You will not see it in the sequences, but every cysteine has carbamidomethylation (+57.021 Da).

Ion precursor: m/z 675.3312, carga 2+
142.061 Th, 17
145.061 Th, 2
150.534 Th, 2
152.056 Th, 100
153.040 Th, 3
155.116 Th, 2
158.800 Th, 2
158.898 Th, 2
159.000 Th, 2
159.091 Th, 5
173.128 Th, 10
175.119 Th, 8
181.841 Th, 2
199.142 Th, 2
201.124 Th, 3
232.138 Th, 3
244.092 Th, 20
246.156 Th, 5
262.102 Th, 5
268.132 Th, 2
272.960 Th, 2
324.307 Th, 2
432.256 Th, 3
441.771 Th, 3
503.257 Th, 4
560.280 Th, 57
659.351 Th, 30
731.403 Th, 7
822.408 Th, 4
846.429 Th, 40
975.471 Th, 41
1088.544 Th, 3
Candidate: SSSIEN[Deamidated]AVESIGR
ID confidence: 99%
Modified residues: deamidation on N6
Theoretical neutral mass: 1348.6470 Da
Precursor mass error: +0.6 ppm
Observed mass: 1348.648 Da
Order not fixed by the main ion series: A7-E9, S10-I11
Marked peaks:
| m/z | ion |
|---|---|
| 175.119 | y1 +R |
| 232.138 | y2 +G |
| 432.256 | y4 +SI |
| 731.403 | y7 +AVE |
| 846.429 | y8 +N[Deamidated] |
| 975.471 | y9 +E |
| 262.102 | b3 +SSS |
| 244.092 | b3-H2O |

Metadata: The material is from Caenorhabditis elegans. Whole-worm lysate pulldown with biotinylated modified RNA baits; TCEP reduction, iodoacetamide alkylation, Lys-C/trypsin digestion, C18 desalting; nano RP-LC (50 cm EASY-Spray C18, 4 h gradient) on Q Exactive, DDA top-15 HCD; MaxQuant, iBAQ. The sample: material: whole worm lysate, RNA bait pulldown; time: gravid adult; medium: NGM plates with E. coli HB101. Enzyme: trypsin. For these measurements the instrument was Q Exactive. Where isotope peaks gave a fragment's charge, it was converted to its singly charged m/z.